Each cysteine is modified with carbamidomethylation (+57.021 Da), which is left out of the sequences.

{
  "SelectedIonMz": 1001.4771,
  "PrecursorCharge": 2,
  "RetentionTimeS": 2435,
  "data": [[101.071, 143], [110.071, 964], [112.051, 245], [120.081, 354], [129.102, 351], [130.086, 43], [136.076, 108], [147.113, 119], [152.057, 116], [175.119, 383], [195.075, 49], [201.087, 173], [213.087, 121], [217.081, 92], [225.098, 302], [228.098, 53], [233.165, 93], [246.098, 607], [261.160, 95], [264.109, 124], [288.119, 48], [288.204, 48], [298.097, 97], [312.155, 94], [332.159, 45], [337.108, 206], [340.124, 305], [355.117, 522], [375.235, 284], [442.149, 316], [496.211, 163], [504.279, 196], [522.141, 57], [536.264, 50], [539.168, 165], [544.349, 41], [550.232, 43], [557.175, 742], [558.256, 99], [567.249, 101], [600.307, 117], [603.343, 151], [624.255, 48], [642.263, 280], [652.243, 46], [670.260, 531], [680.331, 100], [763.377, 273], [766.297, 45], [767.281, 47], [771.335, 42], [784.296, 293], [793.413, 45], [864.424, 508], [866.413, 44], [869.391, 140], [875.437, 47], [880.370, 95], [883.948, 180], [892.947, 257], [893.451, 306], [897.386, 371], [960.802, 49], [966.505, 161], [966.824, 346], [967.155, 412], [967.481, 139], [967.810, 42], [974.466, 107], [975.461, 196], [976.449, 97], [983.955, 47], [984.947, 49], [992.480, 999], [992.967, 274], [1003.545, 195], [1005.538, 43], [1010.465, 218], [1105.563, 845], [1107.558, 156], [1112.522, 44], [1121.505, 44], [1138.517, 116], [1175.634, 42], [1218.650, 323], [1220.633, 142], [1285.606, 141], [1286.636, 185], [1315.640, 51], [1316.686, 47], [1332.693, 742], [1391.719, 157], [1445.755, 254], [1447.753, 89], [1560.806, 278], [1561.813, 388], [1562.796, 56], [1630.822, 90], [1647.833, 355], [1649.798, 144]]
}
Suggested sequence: GCHSDINLLQTCVESIR 99%
Theoretical neutral mass: 2000.9408 Da
Precursor mass error: -0.6 ppm
Backbone bonds with an ion: 15 of 16
Protein match: Kinesin-like protein KIF14 (KIF14, Q15058)
Location: 1523-1539
Ions assigned: 175.119 = y1; 288.204 = y2; 375.235 = y3; 504.279 = y4; 603.343 = y5; 763.377 = y6; 864.424 = y7; 992.480 = y8; 1105.563 = y9; 1218.650 = y10; 1332.693 = y11; 1560.806 = y13; 1647.833 = y14; 892.947 = y15++; 355.117 = b3; 442.149 = b4; 557.175 = b5; 670.260 = b6; 784.296 = b7; 897.386 = b8; 1010.465 = b9; 1138.517 = b10; 974.466 = y8-H2O; 975.461 = y8-NH3; 1630.822 = y14-NH3; 883.948 = y15-H2O++; 337.108 = b3-H2O; 539.168 = b5-H2O; 652.243 = b6-H2O; 766.297 = b7-H2O; 767.281 = b7-NH3; 880.370 = b8-NH3; 1121.505 = b10-NH3; 642.263 = a6; 869.391 = a8; 992.967 = prec-NH3++; 217.081 = int. ES; 225.098 = int. HS; 298.097 = int. CH; 340.124 = int. HSD; 101.071 = Q immonium; 110.071 = H immonium; 893.451 = y15++ iso1; 1561.813 = y13 iso1

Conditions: Sample source (organism): Homo sapiens. Experimental condition: run type: fraction series; strain: HCCLM3; material: cells; health: hepatocellular carcinoma; method: Q Exactive, data-dependent LC-MS/MS. Fragmentation | HCD.